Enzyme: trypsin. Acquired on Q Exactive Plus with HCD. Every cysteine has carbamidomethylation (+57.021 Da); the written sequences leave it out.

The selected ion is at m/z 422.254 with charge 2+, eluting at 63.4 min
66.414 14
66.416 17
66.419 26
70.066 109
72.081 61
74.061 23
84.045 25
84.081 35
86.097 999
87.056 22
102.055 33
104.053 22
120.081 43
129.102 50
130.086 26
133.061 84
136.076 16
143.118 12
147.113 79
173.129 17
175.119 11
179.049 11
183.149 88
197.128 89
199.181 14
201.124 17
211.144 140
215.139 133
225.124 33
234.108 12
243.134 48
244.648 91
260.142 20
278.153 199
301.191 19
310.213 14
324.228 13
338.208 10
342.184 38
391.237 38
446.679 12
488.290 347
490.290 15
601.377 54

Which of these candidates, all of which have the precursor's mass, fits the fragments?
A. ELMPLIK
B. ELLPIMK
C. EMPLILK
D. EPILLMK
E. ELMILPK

B, namely ELLPIMK. The b and y ions that match come to 4 for A, 8 for B, 1 for C, 3 for D and 4 for E.

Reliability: 95%
Peak assignments: 70.066 immonium P; 84.045 immonium E-H2O; 84.081 immonium K-NH3; 86.097 immonium L/I; 102.055 a1; 104.053 immonium M; 129.102 y1-H2O; 130.086 y1-NH3; 147.113 y1; 183.149 int. LP-CO; 211.144 int. LP; 215.139 a2; 225.124 b2-H2O; 243.134 b2; 244.648 y4++; 260.142 y2-H2O; 278.153 y2; 301.191 y5++; 324.228 int. LLP; 338.208 b3-H2O; 342.184 int. PIM; 391.237 y3; 488.290 y4; 601.377 y5